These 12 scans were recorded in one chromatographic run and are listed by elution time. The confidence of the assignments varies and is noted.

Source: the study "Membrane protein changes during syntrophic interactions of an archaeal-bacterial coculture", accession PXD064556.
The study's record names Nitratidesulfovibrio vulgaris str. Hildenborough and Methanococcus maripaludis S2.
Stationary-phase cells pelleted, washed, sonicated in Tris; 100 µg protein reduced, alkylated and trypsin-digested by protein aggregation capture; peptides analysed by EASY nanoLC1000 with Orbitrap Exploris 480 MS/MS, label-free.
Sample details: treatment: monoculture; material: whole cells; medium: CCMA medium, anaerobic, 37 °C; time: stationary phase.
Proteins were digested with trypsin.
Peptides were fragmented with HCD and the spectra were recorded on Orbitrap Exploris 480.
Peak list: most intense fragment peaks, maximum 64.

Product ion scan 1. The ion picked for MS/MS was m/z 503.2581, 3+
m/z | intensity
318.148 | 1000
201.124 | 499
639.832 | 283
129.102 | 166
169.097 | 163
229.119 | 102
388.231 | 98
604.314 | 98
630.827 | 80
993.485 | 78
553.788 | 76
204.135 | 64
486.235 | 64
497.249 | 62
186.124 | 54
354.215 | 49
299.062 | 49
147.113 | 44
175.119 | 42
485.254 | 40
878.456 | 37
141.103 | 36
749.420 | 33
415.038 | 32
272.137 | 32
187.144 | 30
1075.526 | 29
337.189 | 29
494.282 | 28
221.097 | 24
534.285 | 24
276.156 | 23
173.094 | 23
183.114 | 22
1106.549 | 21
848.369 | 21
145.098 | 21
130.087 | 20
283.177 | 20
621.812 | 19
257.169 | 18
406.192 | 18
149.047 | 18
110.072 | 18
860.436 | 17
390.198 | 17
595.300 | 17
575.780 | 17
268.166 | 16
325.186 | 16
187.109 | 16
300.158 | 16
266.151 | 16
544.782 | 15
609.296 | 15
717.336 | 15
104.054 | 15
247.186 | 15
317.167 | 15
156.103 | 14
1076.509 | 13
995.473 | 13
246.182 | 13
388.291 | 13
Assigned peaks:
  147.113 y1
  204.135 y2
  406.192 y4
  534.285 y5
  749.420 y7
  878.456 y8
  993.485 y9
  497.249 y9++
  553.788 y10++
  604.314 y11++
  639.832 y12++
  229.119 b2
  300.158 b3
  129.102 y1-H2O
  130.087 y1-NH3
  186.124 y2-H2O
  187.109 y2-NH3
  860.436 y8-H2O
  544.782 y10-H2O++
  595.300 y11-H2O++
  630.827 y12-H2O++
  201.124 a2
  145.098 int(AT-CO)
  173.094 int(AT)
Ranking:
1) DIATIDESKKSDGK selected as M+1 - 90%
Molecular formula: C62H107N17O26 | Calculated monoisotopic mass: 1505.7573 Da | Observed mass: 1506.752 Da (M+1 peak) | Residues the ladder does not order: D1-I2, S8-K9, S11-D12

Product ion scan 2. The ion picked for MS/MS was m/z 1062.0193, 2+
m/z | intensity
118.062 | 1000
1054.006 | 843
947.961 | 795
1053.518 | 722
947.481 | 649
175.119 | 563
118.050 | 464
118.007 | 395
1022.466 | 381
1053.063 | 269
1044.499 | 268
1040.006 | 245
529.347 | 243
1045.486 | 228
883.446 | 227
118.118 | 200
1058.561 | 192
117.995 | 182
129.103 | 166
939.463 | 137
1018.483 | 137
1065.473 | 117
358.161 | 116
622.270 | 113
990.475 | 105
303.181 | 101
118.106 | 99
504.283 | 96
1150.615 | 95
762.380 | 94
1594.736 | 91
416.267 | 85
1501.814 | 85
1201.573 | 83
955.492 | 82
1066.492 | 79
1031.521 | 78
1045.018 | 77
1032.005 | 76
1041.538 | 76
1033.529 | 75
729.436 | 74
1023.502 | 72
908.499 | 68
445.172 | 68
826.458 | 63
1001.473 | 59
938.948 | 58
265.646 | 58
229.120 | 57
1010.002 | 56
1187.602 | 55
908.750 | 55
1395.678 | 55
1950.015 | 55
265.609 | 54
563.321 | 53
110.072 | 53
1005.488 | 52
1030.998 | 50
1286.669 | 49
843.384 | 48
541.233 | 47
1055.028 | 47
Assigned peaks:
  175.119 y1
  303.181 y2
  416.267 y3
  529.347 y4
  729.436 y6
  1058.561 y9
  1187.602 y10
  1286.669 y11
  883.446 y15++
  947.961 y16++
  1005.488 y17++
  229.120 b2
  358.161 b3
  622.270 b5
  1065.473 b9
  1041.538 y9-NH3
  938.948 y16-H2O++
  1053.518 prec-NH3++
Ranking:
1) LDEIENTVENTNAEIIQR + a sodium ion in place of a proton (+21.982 Da) (site open) - 90%
Observed mass: 2122.024 Da

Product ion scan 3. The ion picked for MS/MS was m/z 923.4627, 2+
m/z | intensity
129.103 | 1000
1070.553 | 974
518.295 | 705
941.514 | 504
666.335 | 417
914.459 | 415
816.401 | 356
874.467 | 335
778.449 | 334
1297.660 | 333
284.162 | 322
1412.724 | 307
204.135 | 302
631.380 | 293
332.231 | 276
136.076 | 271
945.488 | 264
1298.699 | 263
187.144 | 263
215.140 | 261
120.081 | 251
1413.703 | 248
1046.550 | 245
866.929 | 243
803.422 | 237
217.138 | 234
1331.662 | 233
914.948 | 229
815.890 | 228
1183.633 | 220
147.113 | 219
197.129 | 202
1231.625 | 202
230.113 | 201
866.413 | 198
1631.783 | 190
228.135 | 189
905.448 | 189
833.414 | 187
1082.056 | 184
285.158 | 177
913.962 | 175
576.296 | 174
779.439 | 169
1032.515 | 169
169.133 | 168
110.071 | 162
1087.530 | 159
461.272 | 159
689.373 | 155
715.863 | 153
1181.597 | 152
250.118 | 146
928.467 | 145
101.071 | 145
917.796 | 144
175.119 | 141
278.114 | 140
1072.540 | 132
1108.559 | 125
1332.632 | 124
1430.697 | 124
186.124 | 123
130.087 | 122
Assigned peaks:
  147.113 y1
  204.135 y2
  332.231 y3
  461.272 y4
  518.295 y5
  631.380 y6
  778.449 y7
  941.514 y8
  1070.553 y9
  1183.633 y10
  1412.724 y12
  815.890 y14++
  866.413 y15++
  215.140 b2
  129.103 y1-H2O
  130.087 y1-NH3
  186.124 y2-H2O
  197.129 b2-H2O
  284.162 b3-H2O
  187.144 a2
  913.962 prec-H2O++
  914.459 prec-NH3++
  228.135 int(NI)
  120.081 F immonium
  136.076 Y immonium
Ranking:
1) LTSMDNIEYFIGEKGK selected as M+1 - 98%
Molecular formula: C82H129N19O27S | Calculated monoisotopic mass: 1843.9026 Da | Observed mass: 1844.911 Da (M+1 peak) | Residues the ladder does not order: S3-M4, D5-N6

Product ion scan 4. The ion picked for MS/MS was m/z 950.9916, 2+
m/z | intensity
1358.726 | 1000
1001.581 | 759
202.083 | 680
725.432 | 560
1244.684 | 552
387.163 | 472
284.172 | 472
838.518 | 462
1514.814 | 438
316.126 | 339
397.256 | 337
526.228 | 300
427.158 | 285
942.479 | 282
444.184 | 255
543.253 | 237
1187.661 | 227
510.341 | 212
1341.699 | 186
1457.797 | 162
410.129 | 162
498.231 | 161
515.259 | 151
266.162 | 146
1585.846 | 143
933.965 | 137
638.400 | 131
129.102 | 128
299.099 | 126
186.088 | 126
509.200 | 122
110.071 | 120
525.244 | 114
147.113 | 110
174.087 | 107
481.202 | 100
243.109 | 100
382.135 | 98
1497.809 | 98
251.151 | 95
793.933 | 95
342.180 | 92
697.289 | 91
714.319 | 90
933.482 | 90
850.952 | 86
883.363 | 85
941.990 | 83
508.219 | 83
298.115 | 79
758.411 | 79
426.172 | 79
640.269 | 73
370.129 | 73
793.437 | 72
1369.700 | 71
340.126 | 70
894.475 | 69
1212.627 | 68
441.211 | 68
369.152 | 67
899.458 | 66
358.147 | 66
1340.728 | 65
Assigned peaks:
  147.113 y1
  284.172 y2
  397.256 y3
  510.341 y4
  638.400 y5
  725.432 y6
  838.518 y7
  1001.581 y8
  1187.661 y9
  1244.684 y10
  1358.726 y11
  1457.797 y12
  1514.814 y13
  1585.846 y14
  793.437 y14++
  202.083 b2
  316.126 b3
  387.163 b4
  444.184 b5
  543.253 b6
  714.319 b8
  129.102 y1-H2O
  266.162 y2-H2O
  1341.699 y11-NH3
  298.115 b3-H2O
  299.099 b3-NH3
  369.152 b4-H2O
  426.172 b5-H2O
  427.158 b5-NH3
  525.244 b6-H2O
  526.228 b6-NH3
  640.269 b7-NH3
  697.289 b8-NH3
  883.363 b9-NH3
  174.087 a2
  515.259 a6
  941.990 prec-H2O++
  942.479 prec-NH3++
  186.088 int(NA)
  243.109 int(NAG)
  251.151 int(LH)
  342.180 int(NAGV)
  110.071 H immonium
  793.933 y14++ iso1
Ranking:
1) NSNAGVNGWYLSQILHK - 50%
2) NSNAGVNGWYLSQLLHK - 50%
Observed mass: 1899.969 Da

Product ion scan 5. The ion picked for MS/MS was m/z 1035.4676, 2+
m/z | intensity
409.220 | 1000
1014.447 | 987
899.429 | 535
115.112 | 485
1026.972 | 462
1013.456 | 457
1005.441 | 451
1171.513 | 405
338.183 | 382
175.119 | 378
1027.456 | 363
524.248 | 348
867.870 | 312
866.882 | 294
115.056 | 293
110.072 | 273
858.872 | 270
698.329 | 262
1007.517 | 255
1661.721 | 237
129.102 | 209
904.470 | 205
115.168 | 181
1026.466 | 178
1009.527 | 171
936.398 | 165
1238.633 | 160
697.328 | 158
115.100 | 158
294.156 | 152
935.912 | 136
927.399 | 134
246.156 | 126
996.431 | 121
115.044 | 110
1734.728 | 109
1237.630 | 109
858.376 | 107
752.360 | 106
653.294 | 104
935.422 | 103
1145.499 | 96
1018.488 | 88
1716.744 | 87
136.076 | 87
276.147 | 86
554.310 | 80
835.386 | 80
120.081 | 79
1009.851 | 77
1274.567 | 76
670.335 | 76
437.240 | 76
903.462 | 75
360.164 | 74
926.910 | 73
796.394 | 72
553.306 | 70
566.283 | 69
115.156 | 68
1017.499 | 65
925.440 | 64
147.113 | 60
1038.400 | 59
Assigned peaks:
  175.119 y1
  246.156 y2
  409.220 y3
  524.248 y4
  653.294 y5
  752.360 y6
  899.429 y7
  1014.447 y8
  1145.499 y9
  866.882 y14++
  935.422 y15++
  338.183 b3
  796.394 b7
  925.440 b8
  1171.513 b10
  1661.721 b14
  858.376 y14-NH3++
  926.910 y15-NH3++
  1026.466 prec-H2O++
  110.072 H immonium
  120.081 F immonium
  136.076 Y immonium
Ranking:
1) TVHPPLEEMDFVEDYAR + a sodium ion in place of a proton (+21.982 Da) (site open) - 90%
Observed mass: 2068.921 Da

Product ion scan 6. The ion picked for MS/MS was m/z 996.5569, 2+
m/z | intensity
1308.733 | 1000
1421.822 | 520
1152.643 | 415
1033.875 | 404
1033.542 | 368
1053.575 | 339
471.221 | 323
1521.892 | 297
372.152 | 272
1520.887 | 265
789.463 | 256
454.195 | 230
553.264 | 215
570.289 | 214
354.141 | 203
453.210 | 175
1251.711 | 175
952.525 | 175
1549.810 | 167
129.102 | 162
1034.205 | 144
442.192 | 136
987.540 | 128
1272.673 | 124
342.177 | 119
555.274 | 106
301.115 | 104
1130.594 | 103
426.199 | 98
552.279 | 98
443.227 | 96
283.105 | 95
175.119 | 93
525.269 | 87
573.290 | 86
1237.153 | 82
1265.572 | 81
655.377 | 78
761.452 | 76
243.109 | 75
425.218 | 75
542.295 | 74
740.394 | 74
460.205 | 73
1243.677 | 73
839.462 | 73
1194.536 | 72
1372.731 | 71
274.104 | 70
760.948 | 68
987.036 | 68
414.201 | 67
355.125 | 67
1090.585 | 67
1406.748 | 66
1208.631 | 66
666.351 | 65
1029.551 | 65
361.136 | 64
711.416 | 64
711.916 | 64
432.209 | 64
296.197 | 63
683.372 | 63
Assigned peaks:
  175.119 y1
  789.463 y6
  952.525 y7
  1053.575 y8
  1152.643 y9
  1251.711 y10
  1308.733 y11
  1421.822 y12
  711.416 y12++
  1520.887 y13
  760.948 y13++
  301.115 b3
  372.152 b4
  471.221 b5
  570.289 b6
  683.372 b7
  740.394 b8
  839.462 b9
  283.105 b3-H2O
  354.141 b4-H2O
  355.125 b4-NH3
  453.210 b5-H2O
  454.195 b5-NH3
  552.279 b6-H2O
  553.264 b6-NH3
  666.351 b7-NH3
  443.227 a5
  542.295 a6
  655.377 a7
  987.540 prec-NH3++
  243.109 int(NGA)
  342.177 int(NGAV)
  711.916 y12++ iso1
  761.452 y13++ iso1
  1521.892 y13 iso1
Ranking:
1) ENGAVVIGVVTYPFKIER selected as M+1 - 99%
Molecular formula: C92H147N23O26 | Calculated monoisotopic mass: 1990.0888 Da | Observed mass: 1991.099 Da (M+1 peak) | Residues the ladder does not order: E1-G3, P13-E17

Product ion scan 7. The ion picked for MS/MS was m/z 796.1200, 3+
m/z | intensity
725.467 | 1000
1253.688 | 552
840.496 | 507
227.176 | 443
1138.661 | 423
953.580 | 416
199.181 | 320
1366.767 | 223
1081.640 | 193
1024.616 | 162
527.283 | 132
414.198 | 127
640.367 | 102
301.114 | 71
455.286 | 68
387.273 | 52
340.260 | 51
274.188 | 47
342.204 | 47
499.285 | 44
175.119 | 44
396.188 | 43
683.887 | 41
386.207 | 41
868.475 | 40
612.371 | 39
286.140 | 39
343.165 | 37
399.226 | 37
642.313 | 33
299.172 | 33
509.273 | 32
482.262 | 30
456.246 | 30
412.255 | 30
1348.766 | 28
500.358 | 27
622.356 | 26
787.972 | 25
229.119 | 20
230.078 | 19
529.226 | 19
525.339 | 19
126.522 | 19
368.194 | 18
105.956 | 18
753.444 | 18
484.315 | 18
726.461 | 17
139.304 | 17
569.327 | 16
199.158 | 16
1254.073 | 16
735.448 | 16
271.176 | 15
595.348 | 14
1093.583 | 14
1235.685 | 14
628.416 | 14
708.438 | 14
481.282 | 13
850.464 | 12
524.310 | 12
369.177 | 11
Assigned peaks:
  175.119 y1
  525.339 b5
  612.371 b6
  1366.767 b13
  683.887 b13++
  271.176 y2-NH3
  595.348 b6-NH3
  1348.766 b13-H2O
  286.140 int(EGV)
  399.226 int(LEGV)
  412.255 int(VSKP)
Ranking:
1) LVSKPSLEGVARELRLDM[Oxidation]SLR selected as M+1 - 60%
Observed mass: 2385.338 Da (M+1 peak)

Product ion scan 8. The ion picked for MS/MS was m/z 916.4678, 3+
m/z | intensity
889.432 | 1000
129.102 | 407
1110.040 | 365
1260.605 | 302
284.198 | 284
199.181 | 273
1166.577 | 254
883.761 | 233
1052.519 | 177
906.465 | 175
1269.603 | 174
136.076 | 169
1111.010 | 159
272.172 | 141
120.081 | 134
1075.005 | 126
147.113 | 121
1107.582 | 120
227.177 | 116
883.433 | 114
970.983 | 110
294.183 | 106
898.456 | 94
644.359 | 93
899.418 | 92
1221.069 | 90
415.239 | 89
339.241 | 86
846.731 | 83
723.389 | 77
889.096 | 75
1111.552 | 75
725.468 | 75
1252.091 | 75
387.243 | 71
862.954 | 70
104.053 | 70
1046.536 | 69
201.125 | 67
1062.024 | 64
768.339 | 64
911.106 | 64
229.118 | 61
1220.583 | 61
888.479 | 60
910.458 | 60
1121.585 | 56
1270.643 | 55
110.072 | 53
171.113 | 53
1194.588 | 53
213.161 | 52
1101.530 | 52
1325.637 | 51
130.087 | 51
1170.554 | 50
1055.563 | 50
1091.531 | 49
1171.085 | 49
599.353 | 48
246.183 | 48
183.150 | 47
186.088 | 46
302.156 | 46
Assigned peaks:
  147.113 y1
  294.183 y2
  862.954 y14++
  906.465 y15++
  970.983 y16++
  1052.519 y17++
  1110.040 y18++
  1166.577 y19++
  1260.605 y21++
  227.177 b2
  284.198 b3
  415.239 b4
  1170.554 b20++
  129.102 y1-H2O
  130.087 y1-NH3
  1252.091 y21-NH3++
  1101.530 b10-H2O
  199.181 a2
  387.243 a4
  910.458 prec-NH3+++
  171.113 int(LG)
  201.125 int(SI)
  229.118 int(ID)
  302.156 int(LGM)
  104.053 M immonium
  120.081 F immonium
  136.076 Y immonium
Ranking:
1) LLGMIDYESPEIDRETSINYLFK selected as M+1 - 99%
Molecular formula: C124H192N28O40S | Calculated monoisotopic mass: 2745.3571 Da | Observed mass: 2746.382 Da (M+1 peak) | Residues the ladder does not order: P10-Y20

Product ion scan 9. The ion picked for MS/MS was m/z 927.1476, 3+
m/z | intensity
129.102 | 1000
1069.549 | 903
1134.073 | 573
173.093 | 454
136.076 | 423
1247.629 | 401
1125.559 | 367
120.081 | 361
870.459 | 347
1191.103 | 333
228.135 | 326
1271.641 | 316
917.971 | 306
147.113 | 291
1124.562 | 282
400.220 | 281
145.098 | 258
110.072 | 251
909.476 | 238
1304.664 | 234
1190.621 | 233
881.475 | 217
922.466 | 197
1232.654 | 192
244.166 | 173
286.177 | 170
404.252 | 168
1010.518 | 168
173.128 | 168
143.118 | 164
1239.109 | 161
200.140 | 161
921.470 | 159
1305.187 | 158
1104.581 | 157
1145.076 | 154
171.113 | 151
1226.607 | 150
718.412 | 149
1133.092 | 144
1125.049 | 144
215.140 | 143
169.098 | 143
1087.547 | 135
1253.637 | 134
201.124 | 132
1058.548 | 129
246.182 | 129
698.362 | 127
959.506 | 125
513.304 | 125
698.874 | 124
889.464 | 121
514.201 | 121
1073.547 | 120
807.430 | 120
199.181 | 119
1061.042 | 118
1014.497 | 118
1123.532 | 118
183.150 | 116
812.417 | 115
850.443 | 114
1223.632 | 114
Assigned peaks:
  147.113 y1
  246.182 y2
  404.252 y4
  718.412 y7
  881.475 y8
  1010.518 y9
  1124.562 y10
  1271.641 y11
  1058.548 y18++
  1134.073 y19++
  1247.629 y21++
  173.093 b2
  286.177 b3
  400.220 b4
  513.304 b5
  1232.654 b11
  698.362 b12++
  129.102 y1-H2O
  1125.559 y19-NH3++
  1239.109 y21-NH3++
  1123.532 b19-NH3++
  145.098 a2
  921.470 prec-NH3+++
  143.118 int(AV-CO)
  171.113 int(AV)
  173.128 int(IS-CO)
  200.140 int(LN-CO)
  201.124 int(IS)
  215.140 int(TI)
  228.135 int(LN)
  120.081 F immonium
  136.076 Y immonium
Ranking:
1) TALNIEPETIKYLFNEYSNISAVK plus a sodium ion in place of a proton (+21.982 Da), site not determined - 90%
Observed mass: 2778.421 Da

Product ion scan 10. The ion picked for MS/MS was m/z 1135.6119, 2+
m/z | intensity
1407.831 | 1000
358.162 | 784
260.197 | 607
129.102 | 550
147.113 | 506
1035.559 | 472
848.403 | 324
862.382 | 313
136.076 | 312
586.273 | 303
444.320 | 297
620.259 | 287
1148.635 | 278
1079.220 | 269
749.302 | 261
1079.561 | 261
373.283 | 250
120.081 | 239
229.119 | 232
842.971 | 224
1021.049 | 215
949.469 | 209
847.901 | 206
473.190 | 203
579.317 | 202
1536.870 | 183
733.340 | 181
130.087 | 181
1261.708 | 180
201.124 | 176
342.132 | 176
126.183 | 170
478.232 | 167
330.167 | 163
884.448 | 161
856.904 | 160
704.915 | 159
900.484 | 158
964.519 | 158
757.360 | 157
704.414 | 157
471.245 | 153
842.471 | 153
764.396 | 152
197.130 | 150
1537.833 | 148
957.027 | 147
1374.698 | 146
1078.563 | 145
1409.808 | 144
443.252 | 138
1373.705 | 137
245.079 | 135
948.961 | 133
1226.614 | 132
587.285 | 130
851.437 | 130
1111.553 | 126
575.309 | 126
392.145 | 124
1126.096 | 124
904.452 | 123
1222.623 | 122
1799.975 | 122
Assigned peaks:
  147.113 y1
  260.197 y2
  373.283 y3
  444.320 y4
  1407.831 y12
  704.414 y12++
  1536.870 y13
  842.471 y14++
  1021.049 y17++
  1078.563 y18++
  229.119 b2
  358.162 b3
  471.245 b4
  586.273 b5
  733.340 b6
  862.382 b7
  856.904 b14++
  948.961 b16++
  129.102 y1-H2O
  130.087 y1-NH3
  847.901 b14-H2O++
  848.403 b14-NH3++
  904.452 b15-H2O++
  201.124 a2
  330.167 a3
  443.252 a4
  1126.096 prec-H2O++
  245.079 int(DE)
  392.145 int(DFE)
  473.190 int(DEID)
  764.396 int(PFKDYL)
  120.081 F immonium
  136.076 Y immonium
  704.915 y12++ iso1
  842.971 y14++ iso1
  949.469 b16++ iso1
Ranking:
1) IDEIDFEPFKDYLSLAIIK selected as M+1 - 99%
Molecular formula: C108H165N21O32 | Calculated monoisotopic mass: 2268.1930 Da | Observed mass: 2269.209 Da (M+1 peak) | Residues the ladder does not order: P8-S14

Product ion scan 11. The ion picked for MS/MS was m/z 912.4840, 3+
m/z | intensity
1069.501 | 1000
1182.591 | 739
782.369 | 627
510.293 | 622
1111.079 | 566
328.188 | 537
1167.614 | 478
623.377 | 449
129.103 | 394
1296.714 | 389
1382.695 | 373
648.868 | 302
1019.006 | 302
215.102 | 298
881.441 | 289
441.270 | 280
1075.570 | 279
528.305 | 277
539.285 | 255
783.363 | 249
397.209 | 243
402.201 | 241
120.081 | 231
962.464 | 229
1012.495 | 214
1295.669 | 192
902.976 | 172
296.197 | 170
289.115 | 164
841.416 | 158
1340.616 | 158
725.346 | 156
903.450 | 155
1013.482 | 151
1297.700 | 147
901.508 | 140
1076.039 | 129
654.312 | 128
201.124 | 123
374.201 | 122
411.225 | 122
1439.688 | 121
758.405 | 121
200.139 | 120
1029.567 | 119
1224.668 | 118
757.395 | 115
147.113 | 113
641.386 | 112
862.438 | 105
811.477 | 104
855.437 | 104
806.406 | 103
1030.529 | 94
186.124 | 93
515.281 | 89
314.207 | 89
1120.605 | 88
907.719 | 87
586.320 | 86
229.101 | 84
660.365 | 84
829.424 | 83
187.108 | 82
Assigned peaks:
  147.113 y1
  660.365 y5
  901.508 y7
  1029.567 y8
  1296.714 y11
  648.868 y11++
  962.464 y16++
  1019.006 y17++
  1075.570 y18++
  1111.079 y19++
  1167.614 y20++
  289.115 b3
  402.201 b4
  515.281 b5
  586.320 b6
  1340.616 b12
  1439.688 b13
  129.103 y1-H2O
  374.201 a4
Ranking:
1) SSNIIALIDMMEVPAVQLQEIRDK, carrying a sodium ion in place of a proton (+21.982 Da) at an undetermined site - 90%
Observed mass: 2734.430 Da

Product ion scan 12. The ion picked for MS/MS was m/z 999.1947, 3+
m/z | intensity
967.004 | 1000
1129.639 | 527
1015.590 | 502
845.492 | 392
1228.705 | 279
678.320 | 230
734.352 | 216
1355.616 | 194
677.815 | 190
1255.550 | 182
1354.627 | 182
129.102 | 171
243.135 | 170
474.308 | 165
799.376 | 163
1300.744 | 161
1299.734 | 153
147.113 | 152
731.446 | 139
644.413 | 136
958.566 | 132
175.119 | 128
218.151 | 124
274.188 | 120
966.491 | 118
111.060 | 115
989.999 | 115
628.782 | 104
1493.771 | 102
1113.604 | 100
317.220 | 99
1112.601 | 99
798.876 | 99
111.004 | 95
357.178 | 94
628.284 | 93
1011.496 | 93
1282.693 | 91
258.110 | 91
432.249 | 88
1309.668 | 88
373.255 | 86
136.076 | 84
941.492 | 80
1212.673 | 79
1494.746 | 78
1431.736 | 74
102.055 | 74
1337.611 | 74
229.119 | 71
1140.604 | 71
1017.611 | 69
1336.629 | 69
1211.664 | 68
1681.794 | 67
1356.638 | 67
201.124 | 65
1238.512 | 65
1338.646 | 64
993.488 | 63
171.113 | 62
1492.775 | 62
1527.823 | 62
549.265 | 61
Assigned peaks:
  175.119 y1
  274.188 y2
  373.255 y3
  474.308 y4
  644.413 y6
  731.446 y7
  845.492 y8
  958.566 y9
  1015.590 y10
  1129.639 y11
  1228.705 y12
  1299.734 y13
  1527.823 y15
  549.265 b5
  1011.496 b9
  1255.550 b11
  1354.627 b12
  1112.601 y11-NH3
  1211.664 y12-NH3
  1282.693 y13-NH3
  993.488 b9-H2O
  1238.512 b11-NH3
  1336.629 b12-H2O
  1337.611 b12-NH3
  171.113 int(VA)
  201.124 int(TV)
  229.119 int(LD)
  243.135 int(IE)
  102.055 E immonium
  136.076 Y immonium
  1113.604 y11-NH3 iso1
  1212.673 y12-NH3 iso1
  1300.744 y13 iso1
Ranking:
1) IYNSATM[Oxidation]TLDEVIEVAVNGINSGLTVVR selected as M+1 - 99%
Molecular formula: C129H216N34O45S | Calculated monoisotopic mass: 2993.5380 Da | Observed mass: 2994.562 Da (M+1 peak) | Residues the ladder does not order: I1-A5, T6-L9, D10-E11, E14-V15, G23-L24